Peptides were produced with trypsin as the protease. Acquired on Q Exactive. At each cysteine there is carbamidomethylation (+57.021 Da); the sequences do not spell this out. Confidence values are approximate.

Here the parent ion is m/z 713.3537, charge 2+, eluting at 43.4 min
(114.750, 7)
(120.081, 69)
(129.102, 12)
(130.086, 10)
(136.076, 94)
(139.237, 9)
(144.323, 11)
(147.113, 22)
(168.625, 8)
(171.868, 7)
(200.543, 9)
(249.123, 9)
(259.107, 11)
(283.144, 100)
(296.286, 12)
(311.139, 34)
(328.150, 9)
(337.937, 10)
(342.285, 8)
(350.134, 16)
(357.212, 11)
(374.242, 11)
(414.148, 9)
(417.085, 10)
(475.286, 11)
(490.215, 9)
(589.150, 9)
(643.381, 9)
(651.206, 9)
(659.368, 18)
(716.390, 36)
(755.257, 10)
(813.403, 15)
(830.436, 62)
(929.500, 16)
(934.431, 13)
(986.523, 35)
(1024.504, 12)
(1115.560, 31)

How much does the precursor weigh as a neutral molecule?
1424.693 Da, from (m/z − 1.00728) × 2.

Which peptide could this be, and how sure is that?
FYEGVNGPSTQVK (99%)

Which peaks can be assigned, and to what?
a2+ = 283.14, imm. Y = 136.08, imm. F = 120.08, y8+ = 830.44, y7+ = 716.39, y10+ = 986.52, b2+ = 311.14, y11+ = 1115.56, y1+ = 147.11, y6+ = 659.37, y9+ = 929.50, int. YEG = 350.13, y8-NH3+ = 813.40, y1-H2O+ = 129.10, y4+ = 475.29, y3-NH3+ = 357.21, y3+ = 374.24, y1-NH3+ = 130.09

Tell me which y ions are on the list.
y1, y3, y4, y6, y7, y8, y9, y10 and y11.